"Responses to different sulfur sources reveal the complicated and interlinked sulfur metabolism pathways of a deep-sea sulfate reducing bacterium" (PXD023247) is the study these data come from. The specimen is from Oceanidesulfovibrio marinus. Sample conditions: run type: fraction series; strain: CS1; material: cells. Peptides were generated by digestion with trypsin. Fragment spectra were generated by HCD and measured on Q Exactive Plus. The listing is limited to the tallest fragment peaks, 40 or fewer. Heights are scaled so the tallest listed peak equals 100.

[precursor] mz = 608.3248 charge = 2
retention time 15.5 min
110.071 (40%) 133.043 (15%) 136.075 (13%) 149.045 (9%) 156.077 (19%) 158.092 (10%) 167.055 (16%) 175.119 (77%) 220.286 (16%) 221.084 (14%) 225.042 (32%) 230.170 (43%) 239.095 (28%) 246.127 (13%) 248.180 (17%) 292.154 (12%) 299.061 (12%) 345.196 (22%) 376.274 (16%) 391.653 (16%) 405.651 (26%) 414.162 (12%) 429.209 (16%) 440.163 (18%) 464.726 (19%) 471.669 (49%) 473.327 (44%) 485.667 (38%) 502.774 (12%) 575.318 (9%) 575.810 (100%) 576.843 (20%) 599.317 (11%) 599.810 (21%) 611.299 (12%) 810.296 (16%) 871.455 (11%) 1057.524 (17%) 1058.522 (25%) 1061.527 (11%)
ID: [+229.1629]-DNHFNALR (confidence 0.98)
Chemical formula: C50[13C]4H83N16[15N]O15
Calculated monoisotopic mass: 1214.6359 Da
Precursor error: -0.7 ppm
Explained intensity: 29%
Cleavages seen: 4 of 7
Observed mass: 1214.635 Da
Order not fixed by the main ion series: N2-N5
Explained peaks: imm H (110.071); y1-17 (158.092); y1 (175.119); tag ion (230.170); b1 (345.196); b5^2 (429.209); b6^2 (464.726); prec-18^2 (599.317); prec-17^2 (599.810); y7 (871.455)